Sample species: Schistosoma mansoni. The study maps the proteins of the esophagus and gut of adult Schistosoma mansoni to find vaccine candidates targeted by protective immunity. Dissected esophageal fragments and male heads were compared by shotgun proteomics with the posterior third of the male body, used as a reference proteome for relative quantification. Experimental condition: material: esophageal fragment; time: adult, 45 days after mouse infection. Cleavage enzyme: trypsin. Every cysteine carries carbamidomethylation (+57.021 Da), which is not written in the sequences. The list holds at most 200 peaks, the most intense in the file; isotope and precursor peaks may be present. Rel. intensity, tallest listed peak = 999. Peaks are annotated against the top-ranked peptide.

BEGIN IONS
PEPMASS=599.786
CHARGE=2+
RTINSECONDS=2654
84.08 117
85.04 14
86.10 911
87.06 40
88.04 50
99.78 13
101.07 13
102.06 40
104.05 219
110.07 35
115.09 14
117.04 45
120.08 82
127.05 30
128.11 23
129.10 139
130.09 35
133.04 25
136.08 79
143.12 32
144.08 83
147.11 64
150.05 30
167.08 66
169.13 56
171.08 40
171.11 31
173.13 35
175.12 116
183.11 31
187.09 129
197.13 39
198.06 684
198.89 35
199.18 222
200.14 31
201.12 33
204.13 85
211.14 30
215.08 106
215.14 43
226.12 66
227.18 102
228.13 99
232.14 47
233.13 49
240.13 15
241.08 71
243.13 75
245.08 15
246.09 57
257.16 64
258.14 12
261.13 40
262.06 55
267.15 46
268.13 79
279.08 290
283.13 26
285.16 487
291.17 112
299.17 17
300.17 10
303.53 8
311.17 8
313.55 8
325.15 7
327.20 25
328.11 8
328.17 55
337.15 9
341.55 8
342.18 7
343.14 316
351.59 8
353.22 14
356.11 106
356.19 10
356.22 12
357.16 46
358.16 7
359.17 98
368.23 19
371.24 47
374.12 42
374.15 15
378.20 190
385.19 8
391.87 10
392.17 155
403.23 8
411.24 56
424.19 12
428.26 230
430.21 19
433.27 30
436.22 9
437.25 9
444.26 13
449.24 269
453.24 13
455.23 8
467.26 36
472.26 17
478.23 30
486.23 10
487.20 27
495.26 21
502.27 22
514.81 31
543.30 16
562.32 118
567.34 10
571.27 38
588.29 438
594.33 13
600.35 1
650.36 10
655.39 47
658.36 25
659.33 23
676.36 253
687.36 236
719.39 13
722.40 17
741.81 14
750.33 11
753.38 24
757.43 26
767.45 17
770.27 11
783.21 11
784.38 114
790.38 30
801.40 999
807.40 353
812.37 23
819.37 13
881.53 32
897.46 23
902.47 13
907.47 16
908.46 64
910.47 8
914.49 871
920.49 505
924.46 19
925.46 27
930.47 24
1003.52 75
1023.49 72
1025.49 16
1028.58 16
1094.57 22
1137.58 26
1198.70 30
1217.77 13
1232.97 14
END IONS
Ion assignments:
147.11	y1+ +K
204.13	y2+ +G
291.17	y3+ +S
378.20	y4+ +S
449.24	y5+ +A
562.32	y6+ +I
676.36	y7+ +N
807.40	y8+ +M
920.49	y9+ +L
279.08	b2+ +MM(ox)
392.17	b3+ +L
750.33	b6+ +MNI
129.10	y1-H2O+
130.09	y1-NH3+
658.36	y7-H2O+
659.33	y7-NH3+
790.38	y8-NH3+
902.47	y9-H2O+
1003.52	y10-CH4SO+
215.08	b2-CH4SO+
328.17	b3-CH4SO+
299.17	int. NIA
359.17	int. LMN
430.21	int. MNIA
472.26	int. LMNI
84.08	Imm-K-NH3
86.10	Imm-L/I
87.06	Imm-N
104.05	Imm-M
Putative peptide: MM(ox)LMNIASSGK
Probability correct: 70%
Alternative assignments: M(ox)MLMNIASSGK (30%)
Too few site-determining ions to place the modification firmly.
Species: Schistosoma mansoni | Measured neutral mass: 1197.557 Da
Apparently also in the isolation window: NGLINVCPVGR, charge 2, m/z 599.82; its peaks: y1+ 175.12, y2+ 232.14, b3+ 285.16, y4+ 428.26, y5+ 588.29, y6+ 687.36, y7+ 801.40, y8+ 914.49